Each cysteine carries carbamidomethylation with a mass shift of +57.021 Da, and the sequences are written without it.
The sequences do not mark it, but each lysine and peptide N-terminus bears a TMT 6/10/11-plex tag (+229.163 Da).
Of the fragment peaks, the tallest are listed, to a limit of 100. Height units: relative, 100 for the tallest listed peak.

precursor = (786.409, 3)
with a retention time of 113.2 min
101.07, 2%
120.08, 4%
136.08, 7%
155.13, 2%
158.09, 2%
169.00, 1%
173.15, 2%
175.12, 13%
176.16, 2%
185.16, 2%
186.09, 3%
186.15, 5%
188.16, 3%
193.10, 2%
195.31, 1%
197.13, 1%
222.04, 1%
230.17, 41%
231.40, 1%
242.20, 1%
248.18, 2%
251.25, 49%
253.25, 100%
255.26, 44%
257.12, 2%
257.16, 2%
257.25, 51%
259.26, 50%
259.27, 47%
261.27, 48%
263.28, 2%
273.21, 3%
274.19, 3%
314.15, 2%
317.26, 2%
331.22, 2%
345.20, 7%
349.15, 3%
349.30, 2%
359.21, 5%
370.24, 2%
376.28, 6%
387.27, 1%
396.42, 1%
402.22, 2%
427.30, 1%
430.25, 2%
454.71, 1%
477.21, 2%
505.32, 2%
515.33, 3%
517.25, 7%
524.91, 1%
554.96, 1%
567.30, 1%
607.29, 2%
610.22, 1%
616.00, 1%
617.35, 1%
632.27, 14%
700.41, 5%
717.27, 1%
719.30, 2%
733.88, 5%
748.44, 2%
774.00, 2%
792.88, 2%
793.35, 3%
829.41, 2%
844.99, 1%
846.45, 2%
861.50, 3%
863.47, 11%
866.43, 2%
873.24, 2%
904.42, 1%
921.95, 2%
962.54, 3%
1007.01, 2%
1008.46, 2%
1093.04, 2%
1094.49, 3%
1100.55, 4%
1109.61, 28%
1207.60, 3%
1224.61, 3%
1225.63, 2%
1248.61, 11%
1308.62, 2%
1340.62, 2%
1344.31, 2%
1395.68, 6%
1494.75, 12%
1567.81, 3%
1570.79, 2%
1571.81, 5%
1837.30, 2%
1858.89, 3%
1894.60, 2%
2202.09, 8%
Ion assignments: 101.07 = Q immonium; 120.08 = F immonium; 136.08 = Y immonium; 158.09 = y1-NH3; 175.12 = y1; 230.17 = intact tag; 257.16 = y2-NH3; 274.19 = y2; 314.15 = int GQQ; 345.20 = b1; 349.15 = int YGQ; 370.24 = y3-NH3; 387.27 = y3; 402.22 = b2; 477.21 = int YGQQ; 515.33 = y4; 517.25 = b3; 567.30 = b7++; 617.35 = int DSGK; 632.27 = b4; 700.41 = y6; 719.30 = b5; 829.41 = b11++; 846.45 = y7-NH3; 863.47 = y7; 921.95 = b13++; 962.54 = y8; 1007.01 = y16++; 1109.61 = y9; 1248.61 = b8; 1395.68 = b9; 1494.75 = b10
Top hit: DGDDSGKDFVYGQQLVR
Estimated probability: 99%
Other possibilities: none
Theoretical neutral mass: 2356.2065 Da
Explained intensity: 28%
Bond coverage: 14 of 16
Species: Mytilus galloprovincialis
Observed mass: 2356.205 Da
Order taken from the database: G6-K7, G12-Q13

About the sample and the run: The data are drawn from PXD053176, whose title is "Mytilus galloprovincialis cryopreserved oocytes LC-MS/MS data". Sample from Mytilus galloprovincialis. Sample details: material: oocytes; multiplexed conditions: seawater control, DMSO 1.5 M, ethylene glycol 1.5 M, each cryoprotectant with flash freezing or monitored slow freezing; fraction: 3. Digestion protease: trypsin. Spectrometer: LTQ Orbitrap Elite.